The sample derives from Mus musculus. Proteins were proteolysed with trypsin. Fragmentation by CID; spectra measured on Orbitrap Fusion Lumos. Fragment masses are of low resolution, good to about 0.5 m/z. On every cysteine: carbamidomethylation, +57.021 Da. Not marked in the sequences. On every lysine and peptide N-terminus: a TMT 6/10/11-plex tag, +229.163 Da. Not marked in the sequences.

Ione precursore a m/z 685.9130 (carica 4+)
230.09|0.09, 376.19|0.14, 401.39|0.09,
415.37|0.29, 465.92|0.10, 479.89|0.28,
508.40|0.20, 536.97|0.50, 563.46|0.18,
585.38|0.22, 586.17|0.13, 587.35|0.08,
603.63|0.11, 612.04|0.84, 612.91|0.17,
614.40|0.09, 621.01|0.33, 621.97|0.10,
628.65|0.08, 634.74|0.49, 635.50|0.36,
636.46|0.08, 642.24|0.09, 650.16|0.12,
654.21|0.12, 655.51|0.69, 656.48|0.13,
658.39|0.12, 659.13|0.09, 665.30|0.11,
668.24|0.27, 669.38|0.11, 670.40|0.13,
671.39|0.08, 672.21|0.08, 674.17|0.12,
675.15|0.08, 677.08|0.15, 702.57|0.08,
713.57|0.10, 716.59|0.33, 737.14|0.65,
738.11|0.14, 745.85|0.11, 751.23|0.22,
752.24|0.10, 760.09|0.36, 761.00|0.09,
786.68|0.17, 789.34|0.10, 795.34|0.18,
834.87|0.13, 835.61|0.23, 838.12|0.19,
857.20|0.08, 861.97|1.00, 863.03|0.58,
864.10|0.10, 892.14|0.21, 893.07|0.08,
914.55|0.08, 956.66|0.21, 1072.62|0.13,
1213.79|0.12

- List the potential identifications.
  * KLEEGGPVYSPPAQVVVRK - 99%

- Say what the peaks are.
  [(376.19, "y1"), (563.46, "y8^2"), (612.04, "y9^2"), (655.51, "y10^2"), (737.14, "y11^2"), (786.68, "y12^2"), (834.87, "y13^2"), (892.14, "y15^2"), (508.40, "b5^2"), (1072.62, "b6"), (536.97, "b6^2"), (585.38, "b7^2"), (634.74, "b8^2"), (716.59, "b9^2"), (760.09, "b10^2"), (857.20, "b12^2"), (789.34, "b18^3"), (614.40, "y3-NH3"), (415.37, "b3^2 or y5^2"), (956.66, "y16^2 or b14^2")]

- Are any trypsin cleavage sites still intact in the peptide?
  The sequence shows 2: after K1 and R18.